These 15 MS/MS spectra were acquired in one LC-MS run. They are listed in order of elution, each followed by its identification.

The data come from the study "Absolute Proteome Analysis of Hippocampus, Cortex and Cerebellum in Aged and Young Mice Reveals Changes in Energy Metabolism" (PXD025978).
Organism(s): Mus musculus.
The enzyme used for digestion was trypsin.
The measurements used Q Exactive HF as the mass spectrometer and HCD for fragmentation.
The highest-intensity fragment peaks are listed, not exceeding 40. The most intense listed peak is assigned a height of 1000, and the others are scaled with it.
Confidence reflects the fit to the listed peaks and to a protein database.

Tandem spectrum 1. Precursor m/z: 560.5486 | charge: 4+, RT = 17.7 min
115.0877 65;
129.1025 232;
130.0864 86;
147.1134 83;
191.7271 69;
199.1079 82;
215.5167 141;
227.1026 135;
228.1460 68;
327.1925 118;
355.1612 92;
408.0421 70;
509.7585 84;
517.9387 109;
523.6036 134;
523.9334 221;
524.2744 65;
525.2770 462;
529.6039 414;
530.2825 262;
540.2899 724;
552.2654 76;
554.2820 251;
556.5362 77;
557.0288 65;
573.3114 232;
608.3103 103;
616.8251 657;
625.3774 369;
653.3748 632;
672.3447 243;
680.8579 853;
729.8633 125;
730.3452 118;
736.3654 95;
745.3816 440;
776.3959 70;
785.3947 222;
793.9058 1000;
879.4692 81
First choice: ARPSQLPEQSSSAQQNARRK (probable, 90%)
Calculated mass: 2238.1577 Da; Mass error: +3.4 ppm; Explained intensity: 73%; Bonds covered: 8 of 19; Protein's organism: Mus musculus
Assigned peaks:
- 129.1025: y1-H2O+
- 130.0864: y1-NH3+
- 147.1134: y1+
- 199.1079: internal PE-CO
- 227.1026: internal PE
- 228.1460: b2+
- 327.1925: b6++
- 355.1612: internal PEQ
- 529.6039: y14+++
- 540.2899: b5+
- 573.3114: y10++
- 608.3103: y11-NH3++
- 616.8251: y11++
- 625.3774: a6+
- 653.3748: b6+
- 672.3447: y12-NH3++
- 680.8579: y12++
- 745.3816: y13++
- 785.3947: y14-NH3++
- 793.9058: y14++
- 879.4692: b8+

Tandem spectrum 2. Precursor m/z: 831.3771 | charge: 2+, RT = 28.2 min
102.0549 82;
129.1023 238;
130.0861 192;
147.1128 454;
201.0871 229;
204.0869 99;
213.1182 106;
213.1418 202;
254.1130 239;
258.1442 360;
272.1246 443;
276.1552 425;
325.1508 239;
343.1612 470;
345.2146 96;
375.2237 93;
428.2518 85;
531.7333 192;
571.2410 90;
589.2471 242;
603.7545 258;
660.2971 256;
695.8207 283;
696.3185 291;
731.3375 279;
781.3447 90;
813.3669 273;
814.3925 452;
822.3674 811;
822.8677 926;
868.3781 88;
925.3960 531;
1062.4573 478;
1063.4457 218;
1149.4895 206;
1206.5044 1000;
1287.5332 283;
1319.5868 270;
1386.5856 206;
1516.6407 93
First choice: EAAALGSHGSCSSEVEK (confident, 99%)
Calculated mass: 1660.7363 Da; Mass error: +2.0 ppm; Explained intensity: 84%; Bonds covered: 12 of 16; Protein's organism: Mus musculus
Assigned peaks:
- 102.0549: a1+
- 129.1023: y1-H2O+
- 130.0861: y1-NH3+
- 147.1128: y1+
- 201.0871: b2+
- 254.1130: b3-H2O+
- 258.1442: y2-H2O+
- 272.1246: b3+
- 276.1552: y2+
- 325.1508: b4-H2O+
- 343.1612: b4+
- 375.2237: y3+
- 531.7333: y10++
- 603.7545: y12++
- 660.2971: y13++
- 695.8207: y14++
- 696.3185: y14++ iso1
- 731.3375: y15++
- 781.3447: y7+
- 822.3674: precursor-H2O++
- 822.8677: precursor-NH3++
- 868.3781: y8+
- 925.3960: y9+
- 1062.4573: y10+
- 1149.4895: y11+
- 1206.5044: y12+
- 1287.5332: b14+
- 1319.5868: y13+
- 1386.5856: b15+

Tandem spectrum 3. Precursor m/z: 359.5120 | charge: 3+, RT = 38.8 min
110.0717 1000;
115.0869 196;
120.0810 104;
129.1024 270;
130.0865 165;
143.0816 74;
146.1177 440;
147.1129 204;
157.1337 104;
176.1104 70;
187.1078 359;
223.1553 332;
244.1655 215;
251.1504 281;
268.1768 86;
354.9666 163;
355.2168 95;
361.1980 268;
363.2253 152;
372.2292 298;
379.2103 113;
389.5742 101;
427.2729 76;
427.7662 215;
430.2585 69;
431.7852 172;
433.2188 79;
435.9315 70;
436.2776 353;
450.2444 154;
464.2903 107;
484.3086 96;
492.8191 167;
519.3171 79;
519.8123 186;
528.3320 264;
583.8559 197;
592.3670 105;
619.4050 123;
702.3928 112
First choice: AACESFHLAK (probable, 90%)
Calculated mass: 1075.5121 Da; Mass error: +2.0 ppm; Explained intensity: 28%; Bonds covered: 3 of 9; Protein's organism: Mus musculus
Assigned peaks:
- 110.0717: immonium H
- 115.0869: a2+
- 120.0810: immonium F
- 129.1024: y1-H2O+
- 130.0865: y1-NH3+
- 143.0816: b2+
- 147.1129: y1+
- 702.3928: y6+

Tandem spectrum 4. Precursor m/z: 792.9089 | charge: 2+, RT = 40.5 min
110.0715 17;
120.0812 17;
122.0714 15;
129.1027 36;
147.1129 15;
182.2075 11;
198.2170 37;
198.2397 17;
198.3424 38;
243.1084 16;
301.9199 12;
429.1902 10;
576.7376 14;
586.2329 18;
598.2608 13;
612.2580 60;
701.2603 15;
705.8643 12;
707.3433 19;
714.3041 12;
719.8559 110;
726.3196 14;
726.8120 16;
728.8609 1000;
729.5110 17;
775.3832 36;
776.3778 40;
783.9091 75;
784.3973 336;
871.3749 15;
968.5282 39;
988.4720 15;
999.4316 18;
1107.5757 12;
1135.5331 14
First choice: AGNMSRGNSLFFRK (probable, 90%)
Calculated mass: 1583.7991 Da; Mass error: +2.6 ppm; Explained intensity: 32%; Bonds covered: 5 of 13; Protein's organism: Mus musculus
Assigned peaks:
- 120.0812: immonium F
- 129.1027: y1-H2O+
- 147.1129: y1+
- 243.1084: b3+
- 429.1902: b9-H2O++
- 719.8559: b13++
- 783.9091: precursor-H2O++
- 784.3973: precursor-NH3++
- 968.5282: y8+
- 988.4720: b10+
- 1135.5331: b11+

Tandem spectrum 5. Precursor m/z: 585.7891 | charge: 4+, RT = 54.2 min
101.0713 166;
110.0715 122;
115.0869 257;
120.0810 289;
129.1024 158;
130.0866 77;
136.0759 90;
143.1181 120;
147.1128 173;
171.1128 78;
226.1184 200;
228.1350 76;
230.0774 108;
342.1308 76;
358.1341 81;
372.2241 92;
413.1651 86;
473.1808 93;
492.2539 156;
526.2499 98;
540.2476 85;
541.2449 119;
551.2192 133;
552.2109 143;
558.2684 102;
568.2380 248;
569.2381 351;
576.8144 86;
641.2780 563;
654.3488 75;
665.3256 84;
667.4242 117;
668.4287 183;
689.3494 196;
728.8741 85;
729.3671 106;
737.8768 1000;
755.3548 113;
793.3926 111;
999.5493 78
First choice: APEDIDPQPGSYEIRHYGPAK (probable, 90%)
Calculated mass: 2339.1182 Da; Mass error: +3.9 ppm; Explained intensity: 54%; Bonds covered: 7 of 20; Protein's organism: Mus musculus
Assigned peaks:
- 101.0713: immonium Q
- 110.0715: immonium H
- 129.1024: y1-H2O+
- 130.0866: y1-NH3+
- 136.0759: immonium Y
- 147.1128: y1+
- 226.1184: internal PQ
- 342.1308: internal PED
- 372.2241: y4+
- 413.1651: b4+
- 492.2539: y13+++
- 526.2499: b5+
- 641.2780: b6+
- 689.3494: y12++
- 728.8741: y13-H2O++
- 729.3671: y13-NH3++
- 737.8768: y13++
- 793.3926: y14-NH3++

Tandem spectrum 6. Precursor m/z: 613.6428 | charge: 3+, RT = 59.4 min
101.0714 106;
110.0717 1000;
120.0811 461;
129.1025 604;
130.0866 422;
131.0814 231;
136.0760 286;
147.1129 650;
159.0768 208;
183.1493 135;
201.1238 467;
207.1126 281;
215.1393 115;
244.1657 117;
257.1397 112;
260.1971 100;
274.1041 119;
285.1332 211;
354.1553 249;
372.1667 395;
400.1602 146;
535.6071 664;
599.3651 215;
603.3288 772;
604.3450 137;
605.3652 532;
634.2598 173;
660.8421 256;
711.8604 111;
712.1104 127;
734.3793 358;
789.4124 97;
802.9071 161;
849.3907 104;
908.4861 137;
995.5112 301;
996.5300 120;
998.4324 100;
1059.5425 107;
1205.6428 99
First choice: SFHFDPLSSGSRSSSLK (confident, 99%)
Calculated mass: 1837.8959 Da; Mass error: +5.8 ppm; Explained intensity: 73%; Bonds covered: 8 of 16; Protein's organism: Mus musculus
Assigned peaks:
- 110.0717: immonium H
- 120.0811: immonium F
- 129.1025: y1-H2O+
- 130.0866: y1-NH3+
- 147.1129: y1+
- 201.1238: internal LS
- 207.1126: a2+
- 257.1397: internal FH-CO
- 260.1971: y2+
- 285.1332: internal FH
- 354.1553: b3-H2O+
- 372.1667: b3+
- 400.1602: internal HFD
- 535.6071: y15+++
- 603.3288: y12++
- 634.2598: b5+
- 660.8421: y13++
- 734.3793: y14++
- 802.9071: y15++
- 908.4861: y9+
- 995.5112: y10+
- 1205.6428: y12+

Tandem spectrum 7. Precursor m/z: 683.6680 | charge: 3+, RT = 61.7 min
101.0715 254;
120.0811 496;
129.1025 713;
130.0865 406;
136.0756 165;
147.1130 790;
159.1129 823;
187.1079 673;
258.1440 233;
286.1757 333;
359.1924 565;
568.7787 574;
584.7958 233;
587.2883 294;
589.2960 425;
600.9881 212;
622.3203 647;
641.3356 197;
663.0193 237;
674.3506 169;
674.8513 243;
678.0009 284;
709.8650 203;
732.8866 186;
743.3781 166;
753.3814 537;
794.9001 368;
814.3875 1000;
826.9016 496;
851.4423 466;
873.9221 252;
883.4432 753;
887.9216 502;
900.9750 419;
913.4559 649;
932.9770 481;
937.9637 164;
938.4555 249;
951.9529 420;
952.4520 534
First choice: TRQVCPLDNREWEFQK (probable, 90%)
Calculated mass: 2047.9898 Da; Mass error: -3.7 ppm; Explained intensity: 41%; Bonds covered: 4 of 15; Protein's organism: Mus musculus
Assigned peaks:
- 101.0715: immonium Q
- 120.0811: immonium F
- 129.1025: y1-H2O+
- 130.0865: y1-NH3+
- 147.1130: y1+
- 258.1440: y2-NH3+
- 568.7787: y8++
- 678.0009: precursor-NH3+++
- 814.3875: b13++
- 887.9216: b14++
- 913.4559: b8+
- 951.9529: b15++
- 952.4520: b15++ iso1
Further peaks fit a co-eluting peptide: SVVLM(+15.99)SHLGRPDGVPMPDK (3+, m/z 684.36): b2+ 187.1079, b3+ 286.1757, y3+ 359.1924, y5+ 587.2883, y7+ 743.3781

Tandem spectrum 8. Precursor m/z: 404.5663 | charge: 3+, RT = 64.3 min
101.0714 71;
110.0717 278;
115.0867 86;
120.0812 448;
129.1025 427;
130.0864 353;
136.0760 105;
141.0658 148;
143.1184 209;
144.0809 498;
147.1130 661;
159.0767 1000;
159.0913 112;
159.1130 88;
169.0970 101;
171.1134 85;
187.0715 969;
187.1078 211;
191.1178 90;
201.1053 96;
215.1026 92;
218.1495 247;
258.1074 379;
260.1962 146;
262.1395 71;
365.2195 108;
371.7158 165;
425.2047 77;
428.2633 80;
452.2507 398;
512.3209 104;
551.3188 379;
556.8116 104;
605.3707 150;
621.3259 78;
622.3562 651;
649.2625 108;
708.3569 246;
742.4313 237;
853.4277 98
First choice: VDAALHTMLLK (confident, 99%)
Calculated mass: 1210.6744 Da; Mass error: +2.2 ppm; Explained intensity: 39%; Bonds covered: 8 of 10; Protein's organism: Mus musculus
Assigned peaks:
- 110.0717: immonium H
- 129.1025: y1-H2O+
- 130.0864: y1-NH3+
- 147.1130: y1+
- 187.1078: a2+
- 215.1026: b2+
- 258.1074: internal DAA
- 260.1962: y2+
- 371.7158: y6++
- 428.2633: y7++
- 452.2507: b5-H2O+
- 556.8116: y10++
- 605.3707: y5+
- 708.3569: b7+
- 742.4313: y6+

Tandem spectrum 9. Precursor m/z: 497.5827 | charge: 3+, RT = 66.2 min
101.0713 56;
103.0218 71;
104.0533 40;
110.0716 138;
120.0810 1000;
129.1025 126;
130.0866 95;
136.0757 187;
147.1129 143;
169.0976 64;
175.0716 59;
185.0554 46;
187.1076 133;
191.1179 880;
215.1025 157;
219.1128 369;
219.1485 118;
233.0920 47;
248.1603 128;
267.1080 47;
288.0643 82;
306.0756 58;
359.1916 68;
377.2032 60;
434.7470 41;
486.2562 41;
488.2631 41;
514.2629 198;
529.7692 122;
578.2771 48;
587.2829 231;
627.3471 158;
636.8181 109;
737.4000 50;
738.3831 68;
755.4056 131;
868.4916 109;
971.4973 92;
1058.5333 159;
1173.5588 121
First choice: AFVDSCLQLHETK (confident, 99%)
Calculated mass: 1489.7235 Da; Mass error: +1.8 ppm; Explained intensity: 89%; Bonds covered: 11 of 12; Protein's organism: Mus musculus
Assigned peaks:
- 101.0713: immonium Q
- 110.0716: immonium H
- 120.0810: immonium F
- 129.1025: y1-H2O+
- 130.0866: y1-NH3+
- 147.1129: y1+
- 187.1076: internal VD-CO
- 191.1179: a2+
- 215.1025: internal VD
- 219.1128: b2+
- 248.1603: y2+
- 267.1080: internal HE
- 288.0643: internal DSC-H2O
- 306.0756: internal DSC
- 359.1916: y3-H2O+
- 377.2032: y3+
- 434.7470: y7++
- 486.2562: y8++
- 514.2629: y4+
- 529.7692: y9++
- 578.2771: y10-H2O++
- 587.2829: y10++
- 627.3471: y5+
- 636.8181: y11++
- 737.4000: y6-H2O+
- 738.3831: y6-NH3+
- 755.4056: y6+
- 868.4916: y7+
- 971.4973: y8+
- 1058.5333: y9+
- 1173.5588: y10+

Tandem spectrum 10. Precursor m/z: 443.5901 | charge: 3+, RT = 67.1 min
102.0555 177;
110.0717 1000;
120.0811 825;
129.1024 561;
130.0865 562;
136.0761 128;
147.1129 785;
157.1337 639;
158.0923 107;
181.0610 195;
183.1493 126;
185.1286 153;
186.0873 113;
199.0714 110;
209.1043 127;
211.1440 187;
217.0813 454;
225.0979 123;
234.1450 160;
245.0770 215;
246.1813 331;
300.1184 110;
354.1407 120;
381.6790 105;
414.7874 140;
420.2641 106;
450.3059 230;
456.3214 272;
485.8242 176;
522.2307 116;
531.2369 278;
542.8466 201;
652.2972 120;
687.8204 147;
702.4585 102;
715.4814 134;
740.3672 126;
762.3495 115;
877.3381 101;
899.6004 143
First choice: DENAALIRVISK (confident, 99%)
Calculated mass: 1327.7460 Da; Mass error: +1.9 ppm; Explained intensity: 40%; Bonds covered: 7 of 11; Protein's organism: Mus musculus
Assigned peaks:
- 102.0555: immonium E
- 129.1024: y1-H2O+
- 130.0865: y1-NH3+
- 147.1129: y1+
- 217.0813: a2+
- 234.1450: y2+
- 245.0770: b2+
- 414.7874: y7++
- 450.3059: y8++
- 485.8242: y9++
- 542.8466: y10++
- 715.4814: y6+
- 899.6004: y8+

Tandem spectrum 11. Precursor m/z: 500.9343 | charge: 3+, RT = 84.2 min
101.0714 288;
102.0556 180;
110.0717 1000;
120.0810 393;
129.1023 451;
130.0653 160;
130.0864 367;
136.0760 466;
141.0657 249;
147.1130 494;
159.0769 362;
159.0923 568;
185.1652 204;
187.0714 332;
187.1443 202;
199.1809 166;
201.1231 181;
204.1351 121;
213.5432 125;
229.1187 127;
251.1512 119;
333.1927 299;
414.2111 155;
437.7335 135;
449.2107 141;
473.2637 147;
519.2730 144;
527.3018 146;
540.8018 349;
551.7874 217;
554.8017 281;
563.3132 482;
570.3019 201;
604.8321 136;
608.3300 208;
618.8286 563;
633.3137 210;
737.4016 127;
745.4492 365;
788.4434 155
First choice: GEVLLDHYIAGWK (confident, 99%)
Calculated mass: 1499.7773 Da; Mass error: +2.5 ppm; Explained intensity: 51%; Bonds covered: 7 of 12; Protein's organism: Mus musculus
Assigned peaks:
- 102.0556: immonium E
- 110.0717: immonium H
- 129.1023: y1-H2O+
- 130.0864: y1-NH3+
- 136.0760: immonium Y
- 147.1130: y1+
- 159.0769: a2+
- 159.0923: immonium W
- 187.0714: b2+
- 201.1231: internal EV-CO
- 229.1187: internal EV
- 333.1927: y2+
- 414.2111: internal HYI
- 437.7335: y7++
- 551.7874: y9++
- 608.3300: y10++
- 737.4016: y6+

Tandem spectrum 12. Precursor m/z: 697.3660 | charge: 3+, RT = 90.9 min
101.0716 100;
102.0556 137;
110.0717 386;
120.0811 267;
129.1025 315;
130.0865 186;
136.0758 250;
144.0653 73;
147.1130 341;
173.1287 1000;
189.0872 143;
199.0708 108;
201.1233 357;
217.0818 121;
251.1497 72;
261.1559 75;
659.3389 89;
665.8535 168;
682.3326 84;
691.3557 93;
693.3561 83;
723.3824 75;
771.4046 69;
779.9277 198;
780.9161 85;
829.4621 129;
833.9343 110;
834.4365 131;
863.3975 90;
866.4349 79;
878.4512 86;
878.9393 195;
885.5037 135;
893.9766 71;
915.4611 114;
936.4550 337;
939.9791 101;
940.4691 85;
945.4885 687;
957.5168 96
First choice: SICEVLDLERSGVNSELVK (probable, 90%)
Calculated mass: 2089.0725 Da; Mass error: +1.7 ppm; Explained intensity: 55%; Bonds covered: 6 of 18; Protein's organism: Mus musculus
Assigned peaks:
- 102.0556: immonium E
- 129.1025: y1-H2O+
- 130.0865: y1-NH3+
- 147.1130: y1+
- 173.1287: a2+
- 189.0872: internal SE-CO
- 199.0708: internal SE-H2O
- 201.1233: b2+
- 217.0818: internal SE
- 691.3557: precursor-H2O+++
- 723.3824: y13++
- 771.4046: y14-NH3++
- 779.9277: y14++
- 829.4621: y15++
- 893.9766: y16++
- 945.4885: y17++

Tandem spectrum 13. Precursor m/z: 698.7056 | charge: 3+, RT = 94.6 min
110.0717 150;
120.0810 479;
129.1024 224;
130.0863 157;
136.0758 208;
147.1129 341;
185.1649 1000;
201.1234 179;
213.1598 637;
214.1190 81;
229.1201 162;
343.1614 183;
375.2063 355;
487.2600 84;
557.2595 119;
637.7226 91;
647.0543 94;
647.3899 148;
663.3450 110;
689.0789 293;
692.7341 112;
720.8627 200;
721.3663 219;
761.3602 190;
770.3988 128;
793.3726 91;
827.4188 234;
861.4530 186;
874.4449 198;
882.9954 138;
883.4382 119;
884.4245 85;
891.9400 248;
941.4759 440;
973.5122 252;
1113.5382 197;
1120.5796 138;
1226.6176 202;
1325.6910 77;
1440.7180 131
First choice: RSQYPEIVFLGTGSAIPMK (probable, 90%)
Calculated mass: 2093.0979 Da; Mass error: -1.4 ppm; Explained intensity: 32%; Bonds covered: 7 of 18; Protein's organism: Mus musculus
Assigned peaks:
- 120.0810: immonium F
- 129.1024: y1-H2O+
- 130.0863: y1-NH3+
- 136.0758: immonium Y
- 147.1129: y1+
- 375.2063: y3+
- 487.2600: b8++
- 761.3602: b6+
- 861.4530: y9+
- 874.4449: b7+
- 973.5122: b8+
- 1120.5796: b9+
Further peaks fit a co-eluting peptide: LVVENVDVLTQMRTSFDK (3+, m/z 698.70): b2+ 213.1598, y9+ 1113.5382, y10+ 1226.6176, y11+ 1325.6910, y12+ 1440.7180

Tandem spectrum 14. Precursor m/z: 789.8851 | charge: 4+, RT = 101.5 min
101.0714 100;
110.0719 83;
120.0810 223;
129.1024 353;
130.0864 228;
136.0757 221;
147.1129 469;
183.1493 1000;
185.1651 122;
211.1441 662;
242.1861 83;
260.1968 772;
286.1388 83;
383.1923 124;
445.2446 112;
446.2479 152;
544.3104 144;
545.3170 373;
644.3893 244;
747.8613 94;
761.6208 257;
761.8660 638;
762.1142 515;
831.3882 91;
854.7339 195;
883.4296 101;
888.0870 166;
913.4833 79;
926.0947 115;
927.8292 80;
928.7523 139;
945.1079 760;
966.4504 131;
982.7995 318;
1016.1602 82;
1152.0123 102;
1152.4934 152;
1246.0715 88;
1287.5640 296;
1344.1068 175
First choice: LPIGDVATQYFADRDMFCAGRVPEEDLK (probable, 90%)
Calculated mass: 3155.5056 Da; Mass error: +1.8 ppm; Explained intensity: 60%; Bonds covered: 9 of 27; Protein's organism: Mus musculus
Assigned peaks:
- 101.0714: immonium Q
- 120.0810: immonium F
- 129.1024: y1-H2O+
- 130.0864: y1-NH3+
- 136.0757: immonium Y
- 147.1129: y1+
- 183.1493: a2+
- 211.1441: b2+
- 242.1861: y2-H2O+
- 260.1968: y2+
- 286.1388: internal IGD
- 383.1923: internal PIGD
- 747.8613: y13++
- 854.7339: y22+++
- 883.4296: y15++
- 926.0947: y24+++
- 945.1079: y25+++
- 966.4504: b26+++
- 982.7995: y26+++
- 1246.0715: y21++

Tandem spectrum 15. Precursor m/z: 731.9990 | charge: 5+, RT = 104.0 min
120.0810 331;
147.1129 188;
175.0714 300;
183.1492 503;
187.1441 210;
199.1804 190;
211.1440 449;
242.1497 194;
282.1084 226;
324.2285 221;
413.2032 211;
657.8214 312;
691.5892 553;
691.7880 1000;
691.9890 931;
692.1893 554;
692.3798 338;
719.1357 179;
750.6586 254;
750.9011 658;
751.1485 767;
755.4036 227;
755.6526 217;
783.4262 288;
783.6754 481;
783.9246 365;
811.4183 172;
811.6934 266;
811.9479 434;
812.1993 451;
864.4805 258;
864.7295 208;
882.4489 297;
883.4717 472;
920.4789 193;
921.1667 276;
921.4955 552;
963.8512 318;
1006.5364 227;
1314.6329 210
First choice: DSPLLLQQISAMRLHISQLQHENSILRGAQMK (probable, 90%)
Calculated mass: 3654.9450 Da; Mass error: +3.7 ppm; Explained intensity: 41%; Bonds covered: 8 of 31; Protein's organism: Mus musculus
Assigned peaks:
- 147.1129: y1+
- 175.0714: a2+
- 282.1084: b3-H2O+
- 413.2032: b4+
- 691.5892: y30^5
- 691.7880: y30^5 iso1
- 691.9890: y30^5 iso2
- 692.1893: y30^5 iso3
- 883.4717: y23+++
- 920.4789: y16++
- 921.1667: y24+++
- 921.4955: y24+++ iso1
- 963.8512: y25+++
- 1006.5364: y26+++